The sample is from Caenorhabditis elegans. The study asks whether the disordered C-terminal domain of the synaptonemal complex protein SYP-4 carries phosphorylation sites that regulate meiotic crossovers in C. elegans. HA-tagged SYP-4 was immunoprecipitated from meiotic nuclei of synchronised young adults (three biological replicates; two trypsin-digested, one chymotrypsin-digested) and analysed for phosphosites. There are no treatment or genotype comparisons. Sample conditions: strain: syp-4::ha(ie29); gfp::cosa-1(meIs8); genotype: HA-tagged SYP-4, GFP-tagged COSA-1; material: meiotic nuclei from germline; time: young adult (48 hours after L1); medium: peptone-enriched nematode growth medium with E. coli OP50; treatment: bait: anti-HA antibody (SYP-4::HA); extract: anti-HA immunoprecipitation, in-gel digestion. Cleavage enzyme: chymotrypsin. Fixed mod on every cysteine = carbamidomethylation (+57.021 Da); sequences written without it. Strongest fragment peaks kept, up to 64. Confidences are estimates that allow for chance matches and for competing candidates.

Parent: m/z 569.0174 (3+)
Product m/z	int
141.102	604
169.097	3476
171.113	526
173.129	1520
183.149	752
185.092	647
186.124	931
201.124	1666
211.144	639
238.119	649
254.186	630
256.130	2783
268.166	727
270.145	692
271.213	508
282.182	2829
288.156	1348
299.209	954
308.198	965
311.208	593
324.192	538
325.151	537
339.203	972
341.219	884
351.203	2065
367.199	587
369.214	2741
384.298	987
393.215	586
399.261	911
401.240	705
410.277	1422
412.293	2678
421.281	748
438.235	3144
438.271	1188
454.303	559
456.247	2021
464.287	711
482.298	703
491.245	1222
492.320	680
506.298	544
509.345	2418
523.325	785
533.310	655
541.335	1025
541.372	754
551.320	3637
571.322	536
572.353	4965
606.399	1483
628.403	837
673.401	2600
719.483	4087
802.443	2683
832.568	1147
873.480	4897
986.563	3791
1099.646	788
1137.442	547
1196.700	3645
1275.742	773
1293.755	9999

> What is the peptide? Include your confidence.
1. KGILPPILAETPKRAT: secure

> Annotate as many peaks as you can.
y12	1293.755
y5	572.353
y8	873.480
b7	719.483
y9	986.563
y11	1196.700
b2-NH3	169.097
b3-NH3	282.182
y7	802.443
b4	412.293
y6	673.401
b5	509.345
int(ETPK)	456.247
b6	606.399
b8	832.568
a4	384.298
int(LPP)	308.198
b3	299.209
b2	186.124
y10	1099.646
y12-H2O	1275.742
int(LP-CO)	183.149
int(ILPP)	421.281
b5-NH3	492.320
int(LP)	211.144
b3-H2O 2+	141.102
y7-NH3 2+	393.215
int(GI)	171.113
a3	271.213

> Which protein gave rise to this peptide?
Mitochondrial 2-oxodicarboxylate carrier (slc-25a21, O62347), residues 62 to 77.

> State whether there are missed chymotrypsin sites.
Yes; the enzyme missed 1, after L8.

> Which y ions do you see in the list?
y5, y6, y7, y8, y9, y10, y11 and y12.